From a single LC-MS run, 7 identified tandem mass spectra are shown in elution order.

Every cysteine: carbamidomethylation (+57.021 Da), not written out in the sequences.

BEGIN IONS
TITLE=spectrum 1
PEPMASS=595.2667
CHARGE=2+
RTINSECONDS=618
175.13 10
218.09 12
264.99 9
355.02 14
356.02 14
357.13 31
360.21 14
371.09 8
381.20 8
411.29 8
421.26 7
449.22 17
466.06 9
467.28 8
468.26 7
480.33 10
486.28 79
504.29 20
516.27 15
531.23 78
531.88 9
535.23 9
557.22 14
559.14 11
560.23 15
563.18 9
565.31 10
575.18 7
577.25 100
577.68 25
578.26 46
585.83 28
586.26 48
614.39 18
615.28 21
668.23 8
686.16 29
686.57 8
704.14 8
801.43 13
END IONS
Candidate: ESTADAEPQGGK (fairly confident)
Molecular formula: C47H76N14O22 | Protein match: H(+)-exporting diphosphatase (AB1Y20_013839, A0AB34IG66) | Location: 131-142
Annotation: {"486.28": "y5+", "615.28": "y6+ +E", "686.57": "y7+ +A", "531.23": "y11++", "504.29": "b5+", "575.18": "b6+ +A", "704.14": "b7+ +E", "557.22": "b6-H2O+", "801.43": "y8+ or b8+", "586.26": "precursor-H2O++"}

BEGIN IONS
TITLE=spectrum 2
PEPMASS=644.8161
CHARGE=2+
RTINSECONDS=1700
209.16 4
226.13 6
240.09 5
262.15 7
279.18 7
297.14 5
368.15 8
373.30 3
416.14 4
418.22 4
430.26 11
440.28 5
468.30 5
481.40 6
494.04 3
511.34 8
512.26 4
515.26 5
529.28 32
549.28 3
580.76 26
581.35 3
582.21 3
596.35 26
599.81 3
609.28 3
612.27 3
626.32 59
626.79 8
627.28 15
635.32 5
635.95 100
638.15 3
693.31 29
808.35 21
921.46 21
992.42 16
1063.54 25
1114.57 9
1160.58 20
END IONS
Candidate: KPAALDGSMAGDR (confident)
Molecular formula: C52H89N17O19S | Protein match: Uncharacterized protein (AB1Y20_013864, A0AB34IE70) | Location: 50-62
Annotation: {"418.22": "y4+", "549.28": "y5+ +M", "693.31": "y7+ +GS", "808.35": "y8+ +D", "921.46": "y9+ +L", "992.42": "y10+ +A", "1063.54": "y11+ +A", "1160.58": "y12+ +P", "580.76": "y12++", "226.13": "b2+ +KP", "297.14": "b3+ +A", "368.15": "b4+ +A", "481.40": "b5+ +L", "596.35": "b6+ +D", "1114.57": "b12+", "209.16": "b2-NH3+", "279.18": "b3-H2O+", "635.32": "b7-H2O+", "635.95": "precursor-H2O++"}

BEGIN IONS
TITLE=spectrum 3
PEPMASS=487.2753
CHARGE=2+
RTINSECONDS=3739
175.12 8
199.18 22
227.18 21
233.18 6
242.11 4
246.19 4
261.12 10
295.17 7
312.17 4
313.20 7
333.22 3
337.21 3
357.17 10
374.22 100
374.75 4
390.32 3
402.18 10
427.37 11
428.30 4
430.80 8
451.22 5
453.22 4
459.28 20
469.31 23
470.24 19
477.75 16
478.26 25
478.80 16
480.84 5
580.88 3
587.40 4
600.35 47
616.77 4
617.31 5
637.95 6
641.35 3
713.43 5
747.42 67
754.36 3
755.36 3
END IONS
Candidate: LLM[+15.9949]IPGSAR (confident)
Molecular formula: C42H76N12O12S | Protein match: AAA domain-containing protein (AB1Y20_020639, A0AB34JVR8) | Location: 195-203
Annotation: {"175.12": "y1+ +R", "246.19": "y2+ +A", "333.22": "y3+ +S", "390.32": "y4+ +G", "600.35": "y6+ +IP", "747.42": "y7+ +M[+15.9949]", "430.80": "y8++ +L", "227.18": "b2+ +LL", "374.22": "b3+ +M[+15.9949]", "641.35": "b6+ +IPG", "357.17": "b3-NH3+", "469.31": "b4-H2O+", "199.18": "a2+", "459.28": "a4+", "478.26": "precursor-H2O++"}

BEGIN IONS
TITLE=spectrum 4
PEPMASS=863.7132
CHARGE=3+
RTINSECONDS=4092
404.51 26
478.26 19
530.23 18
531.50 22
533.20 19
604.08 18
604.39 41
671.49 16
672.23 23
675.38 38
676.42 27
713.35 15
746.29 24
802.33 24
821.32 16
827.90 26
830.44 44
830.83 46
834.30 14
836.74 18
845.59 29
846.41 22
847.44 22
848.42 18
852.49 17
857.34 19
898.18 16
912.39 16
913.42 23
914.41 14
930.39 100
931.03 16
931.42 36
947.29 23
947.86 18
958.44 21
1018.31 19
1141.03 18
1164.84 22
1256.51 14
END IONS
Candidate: ALDGANEMQPQATDEASNAAAEEAGK (fairly confident)
Molecular formula: C103H165N31O45S | Protein match: WW domain-containing protein (AB1Y20_002640, A0AB34J9M6) | Location: 1235-1260
Annotation: {"533.20": "y5+", "604.39": "y6+ +A", "675.38": "y7+ +A", "746.29": "y8+ +A", "947.29": "y10+ +SN", "1018.31": "y11+ +A", "830.83": "y17++", "671.49": "b7+", "802.33": "b8+ +M", "930.39": "b9+ +Q", "912.39": "b9-H2O+", "913.42": "b9-NH3+ or b18-H2O++"}

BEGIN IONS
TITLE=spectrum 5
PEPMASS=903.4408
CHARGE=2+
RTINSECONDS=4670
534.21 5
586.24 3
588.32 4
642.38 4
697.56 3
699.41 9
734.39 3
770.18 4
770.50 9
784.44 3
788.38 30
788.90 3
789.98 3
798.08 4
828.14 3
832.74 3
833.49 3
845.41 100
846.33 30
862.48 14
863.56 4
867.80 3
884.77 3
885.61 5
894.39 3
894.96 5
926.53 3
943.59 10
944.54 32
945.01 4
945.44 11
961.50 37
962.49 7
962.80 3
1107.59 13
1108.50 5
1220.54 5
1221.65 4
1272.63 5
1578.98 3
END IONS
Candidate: VQTQELYVPDVCQAR (fairly confident)
Molecular formula: C77H124N22O26S | Protein match: peptidylprolyl isomerase (AB1Y20_009976, A0AB34K5S9) | Location: 68-82
Annotation: {"534.21": "y4+", "845.41": "y7+ +PDV", "944.54": "y8+ +V", "1107.59": "y9+ +Y", "1220.54": "y10+ +L", "586.24": "b5+", "699.41": "b6+ +L", "862.48": "b7+ +Y", "961.50": "b8+ +V", "1272.63": "b11+ +PDV", "926.53": "y8-H2O+", "943.59": "b8-H2O+", "894.39": "precursor-H2O++", "846.33": "y7+ 13C", "863.56": "b7+ 13C", "962.49": "b8+ 13C", "1108.50": "y9+ 13C", "1221.65": "y10+ 13C"}

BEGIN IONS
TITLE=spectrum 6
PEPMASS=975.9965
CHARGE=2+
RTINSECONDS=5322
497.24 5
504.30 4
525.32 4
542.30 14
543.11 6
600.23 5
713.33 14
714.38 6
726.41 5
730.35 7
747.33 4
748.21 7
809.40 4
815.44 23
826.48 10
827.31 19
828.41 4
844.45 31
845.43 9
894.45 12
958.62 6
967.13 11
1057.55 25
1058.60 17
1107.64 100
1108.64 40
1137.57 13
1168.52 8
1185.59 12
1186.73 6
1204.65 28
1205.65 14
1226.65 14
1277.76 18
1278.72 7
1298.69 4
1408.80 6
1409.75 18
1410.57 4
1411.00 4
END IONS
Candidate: EANDIMGLPNSGPLPAQVK (fairly confident)
Molecular formula: C84H139N23O28S | Protein match: TIR domain-containing protein (AB1Y20_014418, A0AB34IEX8) | Location: 372-390
Annotation: {"542.30": "y5+", "809.40": "y8+ +GPL", "1107.64": "y11+ +PNS", "1277.76": "y13+ +GL", "1408.80": "y14+ +M", "844.45": "b8+", "1409.75": "b14+", "713.33": "b7-H2O+", "826.48": "b8-H2O+", "827.31": "b8-NH3+", "967.13": "precursor-H2O++", "543.11": "y5+ 13C", "828.41": "b8-NH3+ 13C", "845.43": "b8+ 13C", "1108.64": "y11+ 13C", "1410.57": "b14+ 13C"}

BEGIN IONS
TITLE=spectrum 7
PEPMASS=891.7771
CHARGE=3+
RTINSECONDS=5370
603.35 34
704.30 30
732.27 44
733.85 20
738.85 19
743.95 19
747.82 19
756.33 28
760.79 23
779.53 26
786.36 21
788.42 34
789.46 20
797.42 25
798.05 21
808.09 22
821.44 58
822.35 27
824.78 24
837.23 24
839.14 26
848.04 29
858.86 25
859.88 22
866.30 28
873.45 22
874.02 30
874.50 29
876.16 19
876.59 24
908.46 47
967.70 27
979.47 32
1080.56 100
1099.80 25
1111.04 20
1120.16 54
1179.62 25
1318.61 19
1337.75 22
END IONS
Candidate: SM[+15.9949]TVSSIM[+15.9949]TPADKLVTASPSFTLEK (fairly confident)
Molecular formula: C115H193N27O41S2 | Protein match: CBS domain-containing protein (AB1Y20_004148, A0AB34J731) | Location: 103-127
Annotation: {"821.44": "y7+", "908.46": "y8+ +S", "979.47": "y9+ +A", "1080.56": "y10+ +T", "1179.62": "y11+ +V", "1120.16": "y21++", "747.82": "b14++", "797.42": "b15++ +V", "848.04": "b16++ +T", "967.70": "y18-H2O++", "1111.04": "y21-H2O++", "704.30": "b7-H2O+", "738.85": "b14-H2O++", "788.42": "b15-H2O++", "839.14": "b16-H2O++", "874.50": "b17-H2O++", "822.35": "y7+ 13C"}

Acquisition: The sample was obtained from Prymnesium parvum. Experimental condition: strain: 12B1; material: lyophilized cell pellet; extract: tryptic peptides (urea/SDS lysate). Proteins were subjected to digestion with trypsin. The spectra come from Orbitrap Fusion, and fragmentation was by CID. Fragments were measured at unit resolution, so match them within 0.5 m/z.